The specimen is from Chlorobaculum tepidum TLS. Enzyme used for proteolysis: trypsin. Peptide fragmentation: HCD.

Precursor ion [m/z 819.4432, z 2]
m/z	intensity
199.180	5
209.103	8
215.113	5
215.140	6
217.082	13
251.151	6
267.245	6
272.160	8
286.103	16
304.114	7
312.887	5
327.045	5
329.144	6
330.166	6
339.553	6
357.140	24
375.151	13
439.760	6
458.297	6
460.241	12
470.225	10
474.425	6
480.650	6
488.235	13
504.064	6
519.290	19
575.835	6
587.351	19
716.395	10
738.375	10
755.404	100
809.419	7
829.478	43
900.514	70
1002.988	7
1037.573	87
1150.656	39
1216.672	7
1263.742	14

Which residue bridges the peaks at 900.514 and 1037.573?
A difference of 137.059 is observed; it matches histidine (H), residue mass 137.059.

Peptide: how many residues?
Number of residues: 15.

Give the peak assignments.
587.351 y5, 716.395 y6, 829.478 y7, 900.514 y8, 1037.573 y9, 519.290 y9(2+), 1150.656 y10, 575.835 y10(2+), 1263.742 y11, 217.082 b2, 304.114 b3, 375.151 b4, 488.235 b5, 738.375 b7, 809.419 b8, 286.103 b3-H2O, 357.140 b4-H2O, 470.225 b5-H2O, 460.241 a5, 209.103 internal HA, 251.151 internal LH, 272.160 internal SAL

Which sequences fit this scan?
SESALLHALEVIAER [99%]

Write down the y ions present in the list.
y5, y6, y7, y8, y9, y10 and y11.